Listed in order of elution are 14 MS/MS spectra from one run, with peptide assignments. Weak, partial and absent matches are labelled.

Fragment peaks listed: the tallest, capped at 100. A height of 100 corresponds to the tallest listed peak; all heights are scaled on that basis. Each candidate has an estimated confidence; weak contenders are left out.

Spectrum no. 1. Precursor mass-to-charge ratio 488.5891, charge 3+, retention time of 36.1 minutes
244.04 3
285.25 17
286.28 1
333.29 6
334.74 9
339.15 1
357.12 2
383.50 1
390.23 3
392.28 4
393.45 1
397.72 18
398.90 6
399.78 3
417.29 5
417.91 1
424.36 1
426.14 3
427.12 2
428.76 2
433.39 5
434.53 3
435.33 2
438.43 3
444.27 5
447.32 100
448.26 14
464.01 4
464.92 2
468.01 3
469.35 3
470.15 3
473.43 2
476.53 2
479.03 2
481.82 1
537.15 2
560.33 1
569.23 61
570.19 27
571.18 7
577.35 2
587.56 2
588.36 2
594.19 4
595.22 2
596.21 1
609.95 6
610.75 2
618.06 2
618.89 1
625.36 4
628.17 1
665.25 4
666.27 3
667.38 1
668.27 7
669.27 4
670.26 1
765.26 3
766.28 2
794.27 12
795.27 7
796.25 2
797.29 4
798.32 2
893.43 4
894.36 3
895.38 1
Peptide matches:
1. LR[+0.9840]EHGAEVPTEPK (speculative, 35%)
Explained peaks:
- 244.04: y2
- 397.72: b7^2
- 447.32: b8^2
- 594.19: b5
- 595.22: b5 M+1
- 665.25: b6
- 794.27: b7
- 795.27: b7 M+1
- 893.43: b8
- 894.36: b8 M+1

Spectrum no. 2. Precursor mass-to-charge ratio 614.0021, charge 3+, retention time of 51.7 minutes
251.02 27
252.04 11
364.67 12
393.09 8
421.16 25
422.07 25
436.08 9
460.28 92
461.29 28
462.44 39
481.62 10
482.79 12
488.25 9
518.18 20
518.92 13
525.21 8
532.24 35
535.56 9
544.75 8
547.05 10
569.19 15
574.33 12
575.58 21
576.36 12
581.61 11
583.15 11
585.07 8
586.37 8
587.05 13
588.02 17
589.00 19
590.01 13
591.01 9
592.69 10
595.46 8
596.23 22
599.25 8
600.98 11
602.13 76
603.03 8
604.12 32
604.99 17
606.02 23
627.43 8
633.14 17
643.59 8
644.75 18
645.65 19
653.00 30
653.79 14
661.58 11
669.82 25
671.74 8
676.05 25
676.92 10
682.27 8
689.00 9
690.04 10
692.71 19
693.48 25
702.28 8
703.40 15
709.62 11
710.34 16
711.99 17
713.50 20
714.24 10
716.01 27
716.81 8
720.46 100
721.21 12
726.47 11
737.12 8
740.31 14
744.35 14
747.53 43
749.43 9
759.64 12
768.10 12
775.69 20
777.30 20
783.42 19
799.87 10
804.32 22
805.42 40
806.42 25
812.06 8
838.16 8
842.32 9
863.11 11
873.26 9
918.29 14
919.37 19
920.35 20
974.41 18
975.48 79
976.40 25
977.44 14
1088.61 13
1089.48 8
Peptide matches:
1. LSQQIASHVVSTATQ[+0.9840]LR (good, 85%)
Monoisotopic mass: 1838.9850 Da
Explained intensity: 17%
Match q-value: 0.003
Order not shown by the fragments: L1-Q4, I5-H8, S11-A13, T14-R17
Explained peaks:
- 482.79: b9^2
- 488.25: y9^2
- 518.18: y4
- 532.24: b10^2
- 653.00: b13-18^2
- 692.71: y13^2
- 710.34: b7-18
- 747.53: y14-18^2
- 777.30: y7 or b15^2
- 975.48: y9
- 976.40: y9 M+1

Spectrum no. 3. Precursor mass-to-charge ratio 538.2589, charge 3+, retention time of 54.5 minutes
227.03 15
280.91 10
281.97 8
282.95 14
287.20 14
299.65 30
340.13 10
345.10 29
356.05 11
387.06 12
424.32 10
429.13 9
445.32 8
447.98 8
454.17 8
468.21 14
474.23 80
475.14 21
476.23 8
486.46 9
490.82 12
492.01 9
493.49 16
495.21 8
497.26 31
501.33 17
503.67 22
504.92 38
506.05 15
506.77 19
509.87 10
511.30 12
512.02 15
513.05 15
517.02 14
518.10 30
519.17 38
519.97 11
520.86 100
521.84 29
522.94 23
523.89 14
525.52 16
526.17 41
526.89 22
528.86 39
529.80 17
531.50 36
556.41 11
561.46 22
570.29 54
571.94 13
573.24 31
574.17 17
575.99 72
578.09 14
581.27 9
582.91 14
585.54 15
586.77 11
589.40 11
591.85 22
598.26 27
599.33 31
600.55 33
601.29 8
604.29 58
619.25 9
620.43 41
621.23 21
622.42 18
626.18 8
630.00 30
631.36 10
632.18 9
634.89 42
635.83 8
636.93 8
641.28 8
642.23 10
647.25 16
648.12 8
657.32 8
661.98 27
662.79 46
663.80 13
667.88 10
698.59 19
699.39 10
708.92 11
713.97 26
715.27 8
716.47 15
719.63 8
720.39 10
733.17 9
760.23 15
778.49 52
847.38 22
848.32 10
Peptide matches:
1. KDQGGYEDFVEGLR (firm, 99%)
Monoisotopic mass: 1611.7529 Da
Explained intensity: 19%
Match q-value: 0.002
Cleavage: one end was not made by the enzyme
Order not shown by the fragments: K1-G4, G5-D8, G12-R14
Explained peaks:
- 345.10: y3
- 429.13: b4
- 474.23: y4
- 475.14: y4 M+1
- 520.86: b9^2
- 570.29: b10^2
- 573.24: y5
- 634.89: b11^2
- 720.39: y6

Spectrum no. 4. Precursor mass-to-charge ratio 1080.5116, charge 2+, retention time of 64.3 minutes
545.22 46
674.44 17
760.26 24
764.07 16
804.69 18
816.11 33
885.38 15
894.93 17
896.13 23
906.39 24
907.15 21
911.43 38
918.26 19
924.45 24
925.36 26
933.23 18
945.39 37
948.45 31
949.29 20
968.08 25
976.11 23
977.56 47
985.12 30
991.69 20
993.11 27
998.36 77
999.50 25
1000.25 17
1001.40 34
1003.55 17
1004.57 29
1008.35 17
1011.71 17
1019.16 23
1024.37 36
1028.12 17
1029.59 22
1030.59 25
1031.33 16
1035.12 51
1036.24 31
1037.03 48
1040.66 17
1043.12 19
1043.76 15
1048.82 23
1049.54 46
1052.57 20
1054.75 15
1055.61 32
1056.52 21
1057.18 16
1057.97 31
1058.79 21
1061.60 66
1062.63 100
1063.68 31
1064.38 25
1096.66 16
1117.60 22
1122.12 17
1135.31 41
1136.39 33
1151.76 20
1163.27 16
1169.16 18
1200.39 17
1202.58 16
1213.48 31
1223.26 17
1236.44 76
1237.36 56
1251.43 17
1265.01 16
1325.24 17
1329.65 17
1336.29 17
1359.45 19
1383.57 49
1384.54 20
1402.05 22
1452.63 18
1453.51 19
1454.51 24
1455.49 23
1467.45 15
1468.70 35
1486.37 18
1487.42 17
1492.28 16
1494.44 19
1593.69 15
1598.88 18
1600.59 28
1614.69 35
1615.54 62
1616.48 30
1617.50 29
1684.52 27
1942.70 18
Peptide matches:
1. ALYQTEAFTADFQQ[+0.9840]PTEAK (good, 95%)
2. ALYQTEAFTADFQ[+0.9840]QPTEAK (speculative, 5%)
Localization is not certain.
Monoisotopic mass: 2159.0059 Da
Explained intensity: 23%
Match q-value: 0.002
Order not shown by the fragments: A1-Q4, T5-E6, D11-Q14, P15-E17, A18-K19
Explained peaks (top candidate):
- 545.22: y5
- 760.26: b7-17
- 906.39: b8-18
- 924.45: b8
- 1008.35: b9-17
- 1064.38: y9
- 1135.31: y10
- 1136.39: y10 M+1
- 1236.44: y11
- 1237.36: y11 M+1
- 1383.57: y12
- 1384.54: y12 M+1
- 1454.51: y13
- 1455.49: y13 M+1
- 1615.54: b14
- 1616.48: b14 M+1
- 1684.52: y15
- 1942.70: b17

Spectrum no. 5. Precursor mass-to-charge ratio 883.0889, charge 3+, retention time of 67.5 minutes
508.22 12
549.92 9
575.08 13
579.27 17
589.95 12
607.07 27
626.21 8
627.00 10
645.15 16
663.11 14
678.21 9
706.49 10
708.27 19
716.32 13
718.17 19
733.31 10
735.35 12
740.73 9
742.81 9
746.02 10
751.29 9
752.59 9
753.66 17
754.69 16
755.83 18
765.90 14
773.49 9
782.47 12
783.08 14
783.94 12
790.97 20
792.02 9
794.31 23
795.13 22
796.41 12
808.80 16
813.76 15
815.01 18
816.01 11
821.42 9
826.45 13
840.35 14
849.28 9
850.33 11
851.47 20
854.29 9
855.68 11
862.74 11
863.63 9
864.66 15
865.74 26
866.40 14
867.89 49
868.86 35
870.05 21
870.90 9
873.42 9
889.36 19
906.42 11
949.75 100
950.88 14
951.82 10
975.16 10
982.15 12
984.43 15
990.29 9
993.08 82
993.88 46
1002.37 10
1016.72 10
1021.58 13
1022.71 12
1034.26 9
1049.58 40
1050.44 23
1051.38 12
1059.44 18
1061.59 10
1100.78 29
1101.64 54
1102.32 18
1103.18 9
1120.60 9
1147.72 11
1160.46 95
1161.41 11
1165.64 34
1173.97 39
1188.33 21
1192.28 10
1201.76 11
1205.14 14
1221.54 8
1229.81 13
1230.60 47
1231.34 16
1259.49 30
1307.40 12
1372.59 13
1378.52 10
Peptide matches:
1. STEECLSYFGVSETTGLTPDQVKR (firm, 99%)
Monoisotopic mass: 2646.2483 Da
Explained intensity: 18%
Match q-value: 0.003
Order not shown by the fragments: S1-E3, E4-C5, F9-G10, V11-D20, Q21-R24
Explained peaks:
- 765.90: y14^2
- 867.89: y16^2
- 949.75: y17^2
- 993.08: y18^2
- 1049.58: y19^2
- 1059.44: b20^2
- 1165.64: y21^2

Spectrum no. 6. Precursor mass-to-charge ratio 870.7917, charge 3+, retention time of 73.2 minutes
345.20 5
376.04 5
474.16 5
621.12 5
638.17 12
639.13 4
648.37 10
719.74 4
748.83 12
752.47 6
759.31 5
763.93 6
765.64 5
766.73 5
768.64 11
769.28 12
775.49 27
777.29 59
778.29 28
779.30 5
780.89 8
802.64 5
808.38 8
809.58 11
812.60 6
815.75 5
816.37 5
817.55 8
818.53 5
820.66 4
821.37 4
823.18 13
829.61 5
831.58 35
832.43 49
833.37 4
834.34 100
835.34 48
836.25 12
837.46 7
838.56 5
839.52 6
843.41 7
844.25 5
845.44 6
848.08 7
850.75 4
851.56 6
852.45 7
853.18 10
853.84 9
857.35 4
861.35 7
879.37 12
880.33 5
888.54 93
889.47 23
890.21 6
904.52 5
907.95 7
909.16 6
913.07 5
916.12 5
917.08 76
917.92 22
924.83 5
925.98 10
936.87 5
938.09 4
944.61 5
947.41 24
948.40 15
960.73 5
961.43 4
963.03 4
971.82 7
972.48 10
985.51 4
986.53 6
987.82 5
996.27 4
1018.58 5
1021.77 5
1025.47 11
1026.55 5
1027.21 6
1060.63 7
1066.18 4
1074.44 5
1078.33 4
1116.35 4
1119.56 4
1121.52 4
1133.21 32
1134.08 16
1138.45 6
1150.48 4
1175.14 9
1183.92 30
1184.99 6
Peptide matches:
1. DFIYVSQDPKDQLLLGPTYATPK selected as M+1 (good, 90%)
Monoisotopic mass: 2608.3425 Da
Explained intensity: 52%
Order not shown by the fragments: D1-I3, Y4-V5, S6-Q7, D8-L13, P17-A20, P22-K23
Explained peaks:
- 345.20: y3
- 376.04: b3
- 638.17: b5
- 639.13: b5 M+1
- 775.49: b13^2
- 777.29: y7
- 778.29: y7 M+1
- 831.58: b14^2
- 834.34: y8
- 835.34: y8 M+1
- 853.18: b7
- 879.37: y16^2 or b15-18^2
- 888.54: b15^2
- 917.08: b16^2
- 947.41: y9
- 948.40: y9 M+1
- 1060.63: y10
- 1133.21: b20^2
- 1183.92: b21^2

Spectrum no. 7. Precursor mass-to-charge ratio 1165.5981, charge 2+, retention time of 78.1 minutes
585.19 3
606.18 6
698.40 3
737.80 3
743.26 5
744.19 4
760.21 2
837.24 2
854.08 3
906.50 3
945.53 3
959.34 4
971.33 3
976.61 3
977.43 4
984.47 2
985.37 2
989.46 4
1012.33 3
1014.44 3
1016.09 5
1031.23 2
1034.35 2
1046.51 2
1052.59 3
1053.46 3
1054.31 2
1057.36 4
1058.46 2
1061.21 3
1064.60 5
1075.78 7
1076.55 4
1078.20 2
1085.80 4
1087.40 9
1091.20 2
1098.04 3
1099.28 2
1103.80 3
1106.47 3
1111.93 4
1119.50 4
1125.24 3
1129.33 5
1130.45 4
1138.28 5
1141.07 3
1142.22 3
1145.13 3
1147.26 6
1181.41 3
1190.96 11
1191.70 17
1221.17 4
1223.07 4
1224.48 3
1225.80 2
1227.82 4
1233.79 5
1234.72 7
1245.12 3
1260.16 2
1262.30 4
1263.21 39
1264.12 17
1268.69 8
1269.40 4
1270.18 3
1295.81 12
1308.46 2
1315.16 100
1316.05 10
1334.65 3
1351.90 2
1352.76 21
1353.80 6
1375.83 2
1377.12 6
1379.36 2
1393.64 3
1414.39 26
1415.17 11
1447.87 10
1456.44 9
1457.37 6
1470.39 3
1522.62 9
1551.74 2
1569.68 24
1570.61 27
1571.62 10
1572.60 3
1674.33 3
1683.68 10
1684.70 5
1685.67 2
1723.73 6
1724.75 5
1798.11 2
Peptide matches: no confident match

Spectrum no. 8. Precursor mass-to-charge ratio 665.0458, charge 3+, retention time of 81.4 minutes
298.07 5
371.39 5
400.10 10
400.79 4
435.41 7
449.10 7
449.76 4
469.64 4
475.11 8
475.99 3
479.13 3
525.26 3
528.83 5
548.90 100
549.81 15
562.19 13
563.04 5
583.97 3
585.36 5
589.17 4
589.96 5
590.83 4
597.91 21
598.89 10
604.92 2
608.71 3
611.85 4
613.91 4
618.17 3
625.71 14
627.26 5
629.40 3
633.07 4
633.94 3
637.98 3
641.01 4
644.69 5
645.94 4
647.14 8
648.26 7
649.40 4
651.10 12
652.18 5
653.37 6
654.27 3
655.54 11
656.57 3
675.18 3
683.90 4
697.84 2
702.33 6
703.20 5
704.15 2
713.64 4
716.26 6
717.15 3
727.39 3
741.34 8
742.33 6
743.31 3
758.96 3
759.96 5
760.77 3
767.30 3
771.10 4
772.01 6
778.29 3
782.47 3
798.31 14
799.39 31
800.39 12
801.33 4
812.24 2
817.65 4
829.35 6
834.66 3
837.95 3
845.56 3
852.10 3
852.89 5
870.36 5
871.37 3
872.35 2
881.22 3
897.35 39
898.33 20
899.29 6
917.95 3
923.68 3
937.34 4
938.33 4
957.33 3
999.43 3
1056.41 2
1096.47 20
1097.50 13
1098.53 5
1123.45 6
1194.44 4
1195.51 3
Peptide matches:
1. APPSVFAQVPQ[+0.9840]APPVLVFK (firm, 98%)
Monoisotopic mass: 1992.1084 Da
Explained intensity: 46%
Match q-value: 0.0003
Order not shown by the fragments: A1-F6, A7-Q8, P14-K19
Explained peaks:
- 400.10: y7^2 or b8^2
- 548.90: y10^2
- 562.19: b11^2
- 597.91: b12^2
- 697.84: y13^2
- 702.33: y6
- 798.31: b8
- 799.39: y7
- 800.39: y7 M+1
- 870.36: y8
- 871.37: y8 M+1
- 897.35: b9
- 898.33: b9 M+1
- 999.43: y9
- 1096.47: y10
- 1097.50: y10 M+1
- 1123.45: b11
- 1194.44: b12

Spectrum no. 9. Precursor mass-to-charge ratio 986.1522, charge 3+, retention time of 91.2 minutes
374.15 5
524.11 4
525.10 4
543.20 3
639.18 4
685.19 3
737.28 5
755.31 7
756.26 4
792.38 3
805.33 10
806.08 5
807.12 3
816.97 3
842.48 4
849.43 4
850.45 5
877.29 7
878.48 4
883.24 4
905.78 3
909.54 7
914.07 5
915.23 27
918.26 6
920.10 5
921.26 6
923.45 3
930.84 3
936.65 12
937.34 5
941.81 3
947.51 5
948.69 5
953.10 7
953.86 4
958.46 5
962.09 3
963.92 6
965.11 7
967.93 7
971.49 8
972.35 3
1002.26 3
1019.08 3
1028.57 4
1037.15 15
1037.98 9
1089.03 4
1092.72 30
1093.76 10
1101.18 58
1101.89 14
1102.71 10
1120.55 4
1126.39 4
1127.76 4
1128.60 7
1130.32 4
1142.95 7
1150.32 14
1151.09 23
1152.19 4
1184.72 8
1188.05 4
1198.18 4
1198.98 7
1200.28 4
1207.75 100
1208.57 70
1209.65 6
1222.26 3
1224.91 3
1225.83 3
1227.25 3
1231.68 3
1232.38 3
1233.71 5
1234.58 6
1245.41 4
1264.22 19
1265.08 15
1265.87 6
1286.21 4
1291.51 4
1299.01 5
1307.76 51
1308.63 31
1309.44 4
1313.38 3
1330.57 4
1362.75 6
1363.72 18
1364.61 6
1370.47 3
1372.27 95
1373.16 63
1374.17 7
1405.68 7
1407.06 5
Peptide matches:
1. VLESINVQMDENTLHEILC[+57.0215]EVDLNK selected as M+1 (fair, 70%)
2. VLESINVQ[+0.9840]MDENTLHEILC[+57.0215]EVDLNK (speculative, 10%)
A deamidated peptide is hard to tell from a heavier isotope of the unmodified one.
Explained peaks (top candidate):
- 374.15: y3
- 755.31: b7
- 756.26: b7 M+1
- 915.23: y23^3
- 971.49: y16^2
- 1037.15: y17^2
- 1101.18: y18^2
- 1150.32: y19^2
- 1207.75: y20^2
- 1264.22: y21^2
- 1307.76: y22^2
- 1372.27: y23^2

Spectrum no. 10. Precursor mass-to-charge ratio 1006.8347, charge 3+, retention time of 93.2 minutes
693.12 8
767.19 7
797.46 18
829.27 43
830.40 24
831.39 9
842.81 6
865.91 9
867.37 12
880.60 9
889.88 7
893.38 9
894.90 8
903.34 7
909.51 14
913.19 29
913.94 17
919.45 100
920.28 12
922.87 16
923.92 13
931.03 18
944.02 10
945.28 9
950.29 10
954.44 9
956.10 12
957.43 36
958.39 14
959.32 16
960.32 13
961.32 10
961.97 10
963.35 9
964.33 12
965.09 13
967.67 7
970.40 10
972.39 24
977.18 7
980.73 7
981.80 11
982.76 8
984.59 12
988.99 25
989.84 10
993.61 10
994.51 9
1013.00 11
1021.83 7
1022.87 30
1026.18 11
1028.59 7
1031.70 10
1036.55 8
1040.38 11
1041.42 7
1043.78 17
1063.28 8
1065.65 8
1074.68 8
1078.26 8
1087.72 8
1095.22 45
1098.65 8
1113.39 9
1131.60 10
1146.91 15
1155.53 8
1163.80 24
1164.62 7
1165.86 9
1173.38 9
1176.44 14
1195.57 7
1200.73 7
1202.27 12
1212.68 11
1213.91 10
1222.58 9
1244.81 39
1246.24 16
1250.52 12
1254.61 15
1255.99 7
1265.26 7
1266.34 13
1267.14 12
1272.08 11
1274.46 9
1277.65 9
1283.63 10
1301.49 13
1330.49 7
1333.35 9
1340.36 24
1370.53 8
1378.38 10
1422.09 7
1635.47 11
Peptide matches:
1. DFPGIYTTINAHQWSETVQPIMEALR selected as M+1 (fair, 70%)
2. DFPGIYTTINAHQ[+0.9840]WSETVQPIMEALR (speculative, 10%)
3. DFPGIYTTIN[+0.9840]AHQWSETVQPIMEALR (speculative, 5%)
Explained peaks (top candidate):
- 829.27: y7
- 830.40: y7 M+1
- 913.19: y15^2
- 919.45: y24^3
- 931.03: b16^2
- 957.43: y8
- 958.39: y8 M+1
- 981.80: b17^2
- 1095.22: b19^2
- 1244.81: y21^2
- 1301.49: y22^2
- 1378.38: y24^2
- 1422.09: b25^2

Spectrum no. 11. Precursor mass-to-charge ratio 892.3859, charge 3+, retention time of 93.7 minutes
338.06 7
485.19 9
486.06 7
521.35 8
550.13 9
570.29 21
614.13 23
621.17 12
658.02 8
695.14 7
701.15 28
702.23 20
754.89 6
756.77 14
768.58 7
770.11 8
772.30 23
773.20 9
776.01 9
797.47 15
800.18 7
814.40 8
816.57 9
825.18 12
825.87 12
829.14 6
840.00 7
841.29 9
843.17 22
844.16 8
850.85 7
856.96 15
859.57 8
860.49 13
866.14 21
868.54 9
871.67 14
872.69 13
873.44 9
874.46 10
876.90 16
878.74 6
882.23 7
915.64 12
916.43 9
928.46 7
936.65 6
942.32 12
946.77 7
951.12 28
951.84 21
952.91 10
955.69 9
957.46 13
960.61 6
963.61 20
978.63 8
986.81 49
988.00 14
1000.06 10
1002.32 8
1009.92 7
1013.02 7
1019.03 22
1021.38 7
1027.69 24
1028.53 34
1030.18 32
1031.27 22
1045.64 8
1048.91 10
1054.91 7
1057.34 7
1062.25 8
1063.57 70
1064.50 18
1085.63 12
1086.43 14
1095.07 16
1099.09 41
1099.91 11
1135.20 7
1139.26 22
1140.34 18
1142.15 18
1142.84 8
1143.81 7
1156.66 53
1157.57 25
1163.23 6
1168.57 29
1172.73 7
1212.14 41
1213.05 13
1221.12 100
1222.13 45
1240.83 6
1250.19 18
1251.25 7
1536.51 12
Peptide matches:
1. AYEDAAEEFHPYIPFFAT[+79.9663]FDSK (fair, 65%)
2. AYEDAAEEFHPYIPFFATFDS[+79.9663]K (speculative, 25%)
Localization is not certain.
Explained peaks (top candidate):
- 521.35: y9-98^2
- 550.13: b5
- 570.29: y9^2
- 621.17: b6
- 756.77: y12^2
- 797.47: y7-98
- 825.87: y13^2
- 963.61: y15^2
- 1000.06: b17^2
- 1063.57: y17^2
- 1099.09: y18^2
- 1156.66: y19^2
- 1172.73: b20-98^2
- 1212.14: y20-18^2
- 1221.12: y20^2
- 1536.51: b13

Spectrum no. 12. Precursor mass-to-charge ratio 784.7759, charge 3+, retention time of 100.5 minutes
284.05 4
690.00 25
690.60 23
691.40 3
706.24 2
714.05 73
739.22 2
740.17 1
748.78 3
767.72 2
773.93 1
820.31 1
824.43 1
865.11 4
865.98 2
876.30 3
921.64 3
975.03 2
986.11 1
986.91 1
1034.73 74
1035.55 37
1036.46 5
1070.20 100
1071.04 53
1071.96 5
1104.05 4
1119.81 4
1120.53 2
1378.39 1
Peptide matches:
1. IVAPELYIAVGISGAIQHLAGMK selected as M+1 (good, 90%)
Monoisotopic mass: 2350.3083 Da
Explained intensity: 65%
Order not shown by the fragments: P4-E5, Y7-K23
Explained peaks:
- 284.05: b3
- 690.00: y20^3
- 714.05: y21^3
- 865.11: y17^2
- 921.64: y18^2
- 1034.73: y20^2
- 1070.20: y21^2
- 1119.81: y22^2

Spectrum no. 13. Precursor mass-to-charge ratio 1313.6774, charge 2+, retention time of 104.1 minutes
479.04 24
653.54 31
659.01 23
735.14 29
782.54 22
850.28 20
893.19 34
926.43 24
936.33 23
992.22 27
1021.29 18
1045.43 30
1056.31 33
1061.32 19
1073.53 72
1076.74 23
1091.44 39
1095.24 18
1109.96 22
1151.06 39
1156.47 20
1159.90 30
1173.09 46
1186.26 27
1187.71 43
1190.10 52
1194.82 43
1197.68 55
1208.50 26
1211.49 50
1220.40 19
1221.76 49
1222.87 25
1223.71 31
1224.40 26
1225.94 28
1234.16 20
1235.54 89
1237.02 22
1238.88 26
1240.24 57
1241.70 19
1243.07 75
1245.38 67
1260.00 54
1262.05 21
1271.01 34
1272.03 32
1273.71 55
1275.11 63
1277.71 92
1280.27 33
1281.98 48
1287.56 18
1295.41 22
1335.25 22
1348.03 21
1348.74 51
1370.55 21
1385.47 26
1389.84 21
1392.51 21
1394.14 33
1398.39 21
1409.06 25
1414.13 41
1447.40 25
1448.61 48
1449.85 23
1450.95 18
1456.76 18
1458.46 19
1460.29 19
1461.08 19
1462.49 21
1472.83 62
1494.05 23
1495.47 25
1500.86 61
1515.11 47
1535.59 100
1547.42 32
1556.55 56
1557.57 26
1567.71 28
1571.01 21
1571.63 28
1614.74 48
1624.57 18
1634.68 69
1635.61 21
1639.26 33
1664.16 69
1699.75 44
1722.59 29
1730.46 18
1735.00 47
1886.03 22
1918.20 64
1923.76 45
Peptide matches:
1. YSPDCTIIVVSNPVDILTYVTWK (speculative, 30%)
Explained peaks:
- 893.19: b8
- 992.22: b9
- 1091.44: b10
- 1448.61: y12
- 1535.59: y13
- 1634.68: y14
- 1635.61: y14 M+1

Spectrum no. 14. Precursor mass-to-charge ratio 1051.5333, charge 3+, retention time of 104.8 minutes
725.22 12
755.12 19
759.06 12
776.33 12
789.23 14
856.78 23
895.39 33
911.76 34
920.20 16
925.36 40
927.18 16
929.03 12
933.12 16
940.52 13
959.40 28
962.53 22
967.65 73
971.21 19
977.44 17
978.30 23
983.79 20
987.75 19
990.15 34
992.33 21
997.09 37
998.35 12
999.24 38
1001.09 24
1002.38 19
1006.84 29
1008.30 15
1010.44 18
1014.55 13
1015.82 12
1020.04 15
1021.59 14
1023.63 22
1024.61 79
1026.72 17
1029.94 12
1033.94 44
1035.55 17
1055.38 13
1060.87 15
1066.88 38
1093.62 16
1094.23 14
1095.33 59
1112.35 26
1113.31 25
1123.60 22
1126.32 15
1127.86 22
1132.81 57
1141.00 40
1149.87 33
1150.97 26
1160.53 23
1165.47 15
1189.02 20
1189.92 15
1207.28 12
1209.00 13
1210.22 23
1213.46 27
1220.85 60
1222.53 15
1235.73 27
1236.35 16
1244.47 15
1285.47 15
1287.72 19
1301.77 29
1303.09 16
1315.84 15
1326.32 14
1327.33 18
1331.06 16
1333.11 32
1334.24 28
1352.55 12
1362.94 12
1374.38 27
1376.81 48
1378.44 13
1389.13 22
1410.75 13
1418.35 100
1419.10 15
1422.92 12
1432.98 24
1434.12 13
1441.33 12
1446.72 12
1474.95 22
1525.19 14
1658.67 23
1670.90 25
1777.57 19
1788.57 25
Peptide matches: not identified

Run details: Digestion: trypsin. MS2 fragmentation method: CID. Fragment m/z values are accurate only to about 0.5.